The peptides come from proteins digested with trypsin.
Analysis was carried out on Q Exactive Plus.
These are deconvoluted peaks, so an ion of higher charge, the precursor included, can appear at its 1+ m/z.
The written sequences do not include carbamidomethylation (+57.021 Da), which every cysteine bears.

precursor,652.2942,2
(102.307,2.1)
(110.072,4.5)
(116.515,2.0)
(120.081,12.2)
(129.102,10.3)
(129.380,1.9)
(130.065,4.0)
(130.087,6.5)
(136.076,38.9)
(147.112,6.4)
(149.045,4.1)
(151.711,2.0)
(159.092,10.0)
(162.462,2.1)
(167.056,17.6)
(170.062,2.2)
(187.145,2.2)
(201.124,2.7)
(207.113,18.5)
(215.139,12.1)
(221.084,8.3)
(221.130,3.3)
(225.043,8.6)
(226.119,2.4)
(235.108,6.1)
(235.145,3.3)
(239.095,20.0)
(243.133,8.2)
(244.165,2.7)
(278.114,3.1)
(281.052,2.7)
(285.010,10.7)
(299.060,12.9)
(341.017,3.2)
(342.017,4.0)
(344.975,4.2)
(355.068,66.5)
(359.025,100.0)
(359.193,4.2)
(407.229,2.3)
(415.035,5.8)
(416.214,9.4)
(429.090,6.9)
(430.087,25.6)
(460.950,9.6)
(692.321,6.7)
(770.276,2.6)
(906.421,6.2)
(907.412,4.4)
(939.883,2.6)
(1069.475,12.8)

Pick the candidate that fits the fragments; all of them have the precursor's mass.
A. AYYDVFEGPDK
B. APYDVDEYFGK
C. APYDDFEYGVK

Candidate A.

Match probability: 99%
Peak assignments:
147.11 → y1
359.19 → y3
416.21 → y4
692.32 → y6
906.42 → y8
1069.48 → y9
235.11 → b2
129.10 → y1-H2O
130.09 → y1-NH3
207.11 → a2
120.08 → F immonium
136.08 → Y immonium